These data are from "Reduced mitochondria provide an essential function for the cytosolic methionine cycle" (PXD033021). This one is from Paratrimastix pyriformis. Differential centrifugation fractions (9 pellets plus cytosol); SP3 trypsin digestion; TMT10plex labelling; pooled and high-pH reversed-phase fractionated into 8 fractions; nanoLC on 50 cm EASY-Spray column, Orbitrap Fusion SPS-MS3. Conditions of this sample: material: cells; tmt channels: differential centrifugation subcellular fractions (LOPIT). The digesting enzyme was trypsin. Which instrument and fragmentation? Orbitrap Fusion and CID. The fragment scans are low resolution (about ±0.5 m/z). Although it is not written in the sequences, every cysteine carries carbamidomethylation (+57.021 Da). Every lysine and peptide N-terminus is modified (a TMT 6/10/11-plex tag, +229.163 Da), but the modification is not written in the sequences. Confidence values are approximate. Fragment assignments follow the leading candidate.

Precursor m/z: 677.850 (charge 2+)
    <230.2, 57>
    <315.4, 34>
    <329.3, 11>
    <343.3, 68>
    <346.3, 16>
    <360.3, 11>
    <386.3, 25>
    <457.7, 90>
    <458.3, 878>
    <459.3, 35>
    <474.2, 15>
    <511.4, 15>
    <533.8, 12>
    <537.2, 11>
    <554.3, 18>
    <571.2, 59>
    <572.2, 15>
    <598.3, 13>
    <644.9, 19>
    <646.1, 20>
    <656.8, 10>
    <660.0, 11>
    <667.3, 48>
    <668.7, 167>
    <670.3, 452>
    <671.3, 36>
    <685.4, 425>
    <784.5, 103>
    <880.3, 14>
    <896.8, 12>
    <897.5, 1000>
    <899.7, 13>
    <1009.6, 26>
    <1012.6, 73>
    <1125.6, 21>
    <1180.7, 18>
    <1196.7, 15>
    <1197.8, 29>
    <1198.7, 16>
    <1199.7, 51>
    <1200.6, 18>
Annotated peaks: 346.3 -> y4, 685.4 -> y7 +NPQ, 897.5 -> y9 +PD, 1012.6 -> y10 +D, 343.3 -> b1 +L, 458.3 -> b2 +D, 670.3 -> b4 +PD, 784.5 -> b5 +N, 1009.6 -> b7 +PQ, 1180.7 -> b10 +GGG, 315.4 -> a1, 668.7 -> prec-H2O^2, 459.3 -> b2 M+1, 671.3 -> b4 M+1
Match: LDPDNPQGGGR
Confidence in the match: 99%
Next best: nothing close
Mods: only the fixed ones
Chemical formula: C53[13C]4H92N17[15N]O20
Theoretical neutral mass: 1353.6840 Da
Bonds covered: 6 of 10
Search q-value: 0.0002
Source protein: Voltage-gated potassium channel subunit beta (PAPYR_4164, A0ABQ8UMT1)
Organism: Paratrimastix pyriformis
Measured neutral mass: 1353.685 Da